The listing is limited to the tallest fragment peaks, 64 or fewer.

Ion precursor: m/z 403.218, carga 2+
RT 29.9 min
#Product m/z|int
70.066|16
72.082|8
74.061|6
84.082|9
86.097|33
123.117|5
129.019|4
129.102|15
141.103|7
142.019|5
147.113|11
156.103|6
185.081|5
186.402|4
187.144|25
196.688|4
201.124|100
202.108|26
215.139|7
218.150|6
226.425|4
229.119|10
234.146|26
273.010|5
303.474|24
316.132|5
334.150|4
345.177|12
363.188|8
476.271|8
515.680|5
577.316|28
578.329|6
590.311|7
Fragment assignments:
ion	m/z
y1 +K	147.113
y2 +S	234.146
y3 +E	363.188
y4 +I	476.271
y5 +T	577.316
b2 +DI	229.119
y1-H2O	129.102
y3-H2O	345.177
a2	201.124
IT-CO internal	187.144
IT internal	215.139
imm T	74.061
imm K-NH3	84.082
imm L/I	86.097
Proposed sequence: DITIESK
P(correct): 0.99
Could also be: none close
Mods: none
Elemental formula: C34H60N8O14
Intensity explained: 66%
Backbone bonds with an ion: 5 of 6
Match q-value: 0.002
Measured neutral mass: 804.421 Da
Residues the ladder does not order: D1-I2

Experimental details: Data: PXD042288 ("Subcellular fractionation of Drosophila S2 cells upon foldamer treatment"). Organism: Drosophila melanogaster. The sample was digested using trypsin. Fragmentation by HCD; spectra measured on Q Exactive HF.